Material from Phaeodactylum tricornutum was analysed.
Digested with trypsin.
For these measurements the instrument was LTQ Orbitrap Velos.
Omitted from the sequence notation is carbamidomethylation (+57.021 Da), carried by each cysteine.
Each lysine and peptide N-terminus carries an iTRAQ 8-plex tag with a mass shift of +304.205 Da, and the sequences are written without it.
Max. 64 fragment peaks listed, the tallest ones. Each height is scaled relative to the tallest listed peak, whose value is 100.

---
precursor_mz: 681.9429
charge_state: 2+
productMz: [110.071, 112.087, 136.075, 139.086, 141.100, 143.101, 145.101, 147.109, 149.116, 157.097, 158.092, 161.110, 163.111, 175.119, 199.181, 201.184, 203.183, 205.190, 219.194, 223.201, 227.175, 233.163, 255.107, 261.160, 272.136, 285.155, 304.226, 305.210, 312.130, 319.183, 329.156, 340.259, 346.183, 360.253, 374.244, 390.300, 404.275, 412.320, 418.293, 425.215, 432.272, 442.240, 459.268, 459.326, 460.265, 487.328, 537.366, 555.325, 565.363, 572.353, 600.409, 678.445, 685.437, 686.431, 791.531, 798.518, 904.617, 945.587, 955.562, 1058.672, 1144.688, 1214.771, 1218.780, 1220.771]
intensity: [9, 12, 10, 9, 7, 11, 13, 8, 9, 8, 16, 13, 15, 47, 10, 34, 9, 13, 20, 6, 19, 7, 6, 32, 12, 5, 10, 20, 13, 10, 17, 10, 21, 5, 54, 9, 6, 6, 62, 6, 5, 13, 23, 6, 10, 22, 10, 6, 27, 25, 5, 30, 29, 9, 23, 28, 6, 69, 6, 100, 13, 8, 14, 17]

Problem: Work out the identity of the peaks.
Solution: Imm-R-NH3 (112.087), y1-NH3 (158.092), y1 (175.119), internal LL-CO (199.181), internal LL (227.175), internal FL-CO (233.163), internal FL (261.160), y2-NH3 (272.136), internal IGN (285.155), intact tag (305.210), y3-NH3 (329.156), internal LLL (340.259), y3 (346.183), internal FLL (374.244), a1 (390.300), b1 (418.293), y4-NH3 (442.240), y4 (459.268), internal FLLL (487.328), a2 (537.366), y5-NH3 (555.325), b2 (565.363), y5 (572.353), b3 (678.445), y6 (685.437), b4 (791.531), y7 (798.518), b5 (904.617), y8 (945.587)

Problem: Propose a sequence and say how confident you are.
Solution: LFLLLIGNR [0.99]

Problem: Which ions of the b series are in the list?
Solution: b1, b2, b3, b4 and b5.

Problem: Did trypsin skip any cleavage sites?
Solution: No, none.

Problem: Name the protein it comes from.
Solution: Amine oxidase domain-containing protein (PHATRDRAFT_29633, B7G7I7), residues 562 to 570.

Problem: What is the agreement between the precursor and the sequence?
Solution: m/z (calc) = 681.9424; error = +0.8 ppm.